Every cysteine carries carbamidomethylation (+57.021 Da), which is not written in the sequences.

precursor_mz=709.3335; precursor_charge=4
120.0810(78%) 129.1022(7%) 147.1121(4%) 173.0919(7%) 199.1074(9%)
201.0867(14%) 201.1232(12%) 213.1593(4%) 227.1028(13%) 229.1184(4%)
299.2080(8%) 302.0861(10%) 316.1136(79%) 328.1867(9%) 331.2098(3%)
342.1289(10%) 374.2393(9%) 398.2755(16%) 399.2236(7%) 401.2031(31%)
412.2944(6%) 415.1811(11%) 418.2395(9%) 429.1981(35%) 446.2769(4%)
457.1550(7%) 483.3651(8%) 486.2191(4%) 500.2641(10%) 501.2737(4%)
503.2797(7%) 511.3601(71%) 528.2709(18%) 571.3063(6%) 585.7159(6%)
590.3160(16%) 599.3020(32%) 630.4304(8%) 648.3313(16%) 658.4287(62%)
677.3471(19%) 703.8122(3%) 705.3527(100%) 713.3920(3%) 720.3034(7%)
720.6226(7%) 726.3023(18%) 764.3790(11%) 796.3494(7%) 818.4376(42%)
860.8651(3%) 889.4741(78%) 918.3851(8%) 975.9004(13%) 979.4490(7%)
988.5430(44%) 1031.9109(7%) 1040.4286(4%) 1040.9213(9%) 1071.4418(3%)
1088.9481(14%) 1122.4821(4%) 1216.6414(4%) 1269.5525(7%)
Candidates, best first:
  KAVVIFPEDDEGQHFDENSSSENLK (0.99)
Modified residues: none | Elemental formula: C122H184N32O46 | Calculated monoisotopic mass: 2833.3042 Da | Error: +0.2 ppm | Matched intensity: 40% | Bonds covered: 18 of 24 | Protein: Cell division protein DivIVA (BSQ49_07445, A0A3Q8CYT3) | Measured neutral mass: 2833.305 Da
Interpreted peaks: 120.0810 -> imm. F | 129.1022 -> y(1)-H2O | 147.1121 -> y(1) | 299.2080 -> b(3) | 342.1289 -> internal PED | 374.2393 -> y(3) | 398.2755 -> b(4) | 457.1550 -> internal PEDD | 483.3651 -> a(5) | 503.2797 -> y(4) | 511.3601 -> b(5) | 590.3160 -> y(5) | 630.4304 -> a(6) | 658.4287 -> b(6) | 677.3471 -> y(6) | 703.8122 -> y(12)++ | 726.3023 -> y(19)+++ | 764.3790 -> y(7) | 796.3494 -> y(14)++ | 860.8651 -> y(15)++ | 918.3851 -> y(16)++ | 975.9004 -> y(17)++ | 1031.9109 -> y(18)-NH3++ | 1040.4286 -> y(18)++ | 1040.9213 -> y(18)++ M+1 | 1088.9481 -> y(19)++ | 1122.4821 -> y(10) | 1269.5525 -> y(11)

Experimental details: Recorded for this sample: organism: Liquorilactobacillus hordei; strain: TMW 1.1822; material: whole culture cells; treatment: none (single culture); time: 10 hour; medium: water kefir medium. Proteins were digested with trypsin. Note that the data were acquired on Q Exactive HF with HCD fragmentation.